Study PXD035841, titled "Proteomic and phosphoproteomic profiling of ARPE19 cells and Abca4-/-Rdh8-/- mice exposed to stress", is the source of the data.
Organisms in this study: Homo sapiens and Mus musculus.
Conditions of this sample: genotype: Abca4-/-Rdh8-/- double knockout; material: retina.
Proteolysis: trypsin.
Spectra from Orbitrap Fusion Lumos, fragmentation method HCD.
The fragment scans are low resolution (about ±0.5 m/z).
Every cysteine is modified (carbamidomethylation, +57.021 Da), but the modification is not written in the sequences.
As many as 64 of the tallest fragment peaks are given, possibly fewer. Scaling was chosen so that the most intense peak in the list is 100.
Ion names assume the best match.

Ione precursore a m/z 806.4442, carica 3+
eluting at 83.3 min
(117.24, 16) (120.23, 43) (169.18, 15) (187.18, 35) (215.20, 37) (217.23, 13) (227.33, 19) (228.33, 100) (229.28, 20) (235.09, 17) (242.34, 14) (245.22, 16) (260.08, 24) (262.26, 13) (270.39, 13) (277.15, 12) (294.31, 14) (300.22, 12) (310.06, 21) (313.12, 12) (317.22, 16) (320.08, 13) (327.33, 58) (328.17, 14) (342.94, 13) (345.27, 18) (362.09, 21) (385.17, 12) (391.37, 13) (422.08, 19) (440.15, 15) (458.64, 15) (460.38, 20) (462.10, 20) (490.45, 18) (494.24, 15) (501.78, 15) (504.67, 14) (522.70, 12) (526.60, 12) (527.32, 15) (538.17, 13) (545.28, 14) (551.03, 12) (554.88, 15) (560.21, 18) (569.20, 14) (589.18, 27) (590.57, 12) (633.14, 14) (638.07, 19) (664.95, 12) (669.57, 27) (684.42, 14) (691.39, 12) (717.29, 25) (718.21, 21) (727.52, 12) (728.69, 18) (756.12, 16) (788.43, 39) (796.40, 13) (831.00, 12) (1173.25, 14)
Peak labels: 260.08 [y2]; 187.18 [y3++]; 460.38 [y4]; 717.29 [y6]; 228.33 [b2]; 327.33 [b3]; 490.45 [b4]; 684.42 [b6]; 242.34 [y2-H2O]
Proposed peptide: VQVYPPVGAM(ox)SVLTQLQESLLK isolated at M+1
Est. probability: 0.80
Other contenders: VQVYPPVGAM(ox)SVLTQLQ(deam)ESLLK - 0.05
A deamidated peptide is hard to tell from a heavier isotope of the unmodified one.
Protein: S-arrestin (Sag, P20443)
Species: Mus musculus